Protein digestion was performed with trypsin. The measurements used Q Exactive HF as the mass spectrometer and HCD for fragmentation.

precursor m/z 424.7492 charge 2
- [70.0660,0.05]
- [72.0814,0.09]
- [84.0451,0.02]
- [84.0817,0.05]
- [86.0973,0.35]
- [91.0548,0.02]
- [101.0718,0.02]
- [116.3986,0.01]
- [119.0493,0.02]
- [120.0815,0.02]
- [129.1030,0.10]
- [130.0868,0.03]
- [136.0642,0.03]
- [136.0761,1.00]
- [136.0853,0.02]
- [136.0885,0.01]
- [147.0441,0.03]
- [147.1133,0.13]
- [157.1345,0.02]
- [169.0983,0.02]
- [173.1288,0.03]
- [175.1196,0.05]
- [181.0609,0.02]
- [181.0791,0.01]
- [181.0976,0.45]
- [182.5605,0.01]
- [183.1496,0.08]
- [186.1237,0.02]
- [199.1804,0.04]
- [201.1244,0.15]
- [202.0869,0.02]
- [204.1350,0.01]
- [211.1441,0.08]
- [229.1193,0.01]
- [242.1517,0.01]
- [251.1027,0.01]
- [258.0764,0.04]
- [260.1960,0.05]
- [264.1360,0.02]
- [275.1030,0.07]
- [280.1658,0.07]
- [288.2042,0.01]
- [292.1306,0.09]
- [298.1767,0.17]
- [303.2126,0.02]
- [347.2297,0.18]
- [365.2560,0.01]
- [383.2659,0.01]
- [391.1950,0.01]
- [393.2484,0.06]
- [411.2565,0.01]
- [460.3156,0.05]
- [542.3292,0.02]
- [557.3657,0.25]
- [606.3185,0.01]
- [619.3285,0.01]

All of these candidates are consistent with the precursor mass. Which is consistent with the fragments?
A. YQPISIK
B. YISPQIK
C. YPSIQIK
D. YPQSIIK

A, i.e. YQPISIK.

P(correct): 0.99
Assigned peaks:
  147.11 y1
  260.20 y2
  347.23 y3
  460.32 y4
  557.37 y5
  292.13 b2
  129.10 y1-H2O
  130.09 y1-NH3
  275.10 b2-NH3
  264.14 a2
  173.13 int. IS-CO
  183.15 int. PI-CO
  201.12 int. IS
  211.14 int. PI
  280.17 int. PIS-H2O
  298.18 int. PIS
  70.07 immonium P
  84.05 immonium Q-NH3
  84.08 immonium K-NH3
  86.10 immonium L/I
  101.07 immonium Q
  136.08 immonium Y